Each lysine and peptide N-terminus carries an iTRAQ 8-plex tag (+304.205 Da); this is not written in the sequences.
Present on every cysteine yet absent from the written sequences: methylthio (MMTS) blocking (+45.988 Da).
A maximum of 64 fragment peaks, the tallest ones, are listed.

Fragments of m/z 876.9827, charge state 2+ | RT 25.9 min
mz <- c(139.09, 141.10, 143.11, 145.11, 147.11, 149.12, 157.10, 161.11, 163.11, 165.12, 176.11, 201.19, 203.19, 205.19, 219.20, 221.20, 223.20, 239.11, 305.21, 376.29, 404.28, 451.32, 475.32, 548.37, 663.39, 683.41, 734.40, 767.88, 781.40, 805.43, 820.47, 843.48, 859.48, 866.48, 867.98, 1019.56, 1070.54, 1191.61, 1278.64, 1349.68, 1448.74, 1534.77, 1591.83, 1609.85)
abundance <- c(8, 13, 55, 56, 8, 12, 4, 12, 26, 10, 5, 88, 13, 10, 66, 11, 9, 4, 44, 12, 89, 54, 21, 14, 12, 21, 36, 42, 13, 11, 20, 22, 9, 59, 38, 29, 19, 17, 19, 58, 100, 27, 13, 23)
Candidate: VASGDAGAHTMK
How sure: confident, 99%
Runners-up: none close
Modifications: only the fixed ones
Chemical formula: C60[13C]14H125N21[15N]2O23S
Precursor error: +3.3 ppm
Bond coverage: 8 of 11
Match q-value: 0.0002
Source protein: EF-hand domain-containing protein (LLUT_LOCUS11728, A0AAV1WN18)
Protein positions: 372-383
Order not fixed by the main ion series: G4-D5, G7-A8, T10-M11
Ions assigned: 305.21: whole tag, 376.29: a1, 404.28: b1, 451.32: y1, 475.32: b2, 683.41: y3, 734.40: b5, 805.43: b6, 820.47: y4, 867.98: precursor-H2O(2+), 1019.56: y7, 1070.54: b9, 1191.61: y9, 1278.64: y10, 1349.68: y11

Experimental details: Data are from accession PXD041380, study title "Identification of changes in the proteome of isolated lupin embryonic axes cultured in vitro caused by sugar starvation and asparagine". The study's record names Lupinus albus and Lupinus mutabilis. The study asks how sugar starvation and asparagine feeding change the proteome of lupin embryonic axes, with a focus on lipid breakdown, peroxisomes and autophagy. Embryonic axes of white lupin and Andean lupin were isolated from imbibed seeds and cultured for 96 h in the dark on Heller medium with or without 60 mM sucrose, each with or without 35 mM asparagine. Proteins were compared by multiplexed iTRAQ labelling in three independent experiments. Sample conditions: material: embryonic axes; time: 96 h in vitro culture; medium: Heller medium. Protein cleavage by trypsin. Data were collected on Q Exactive.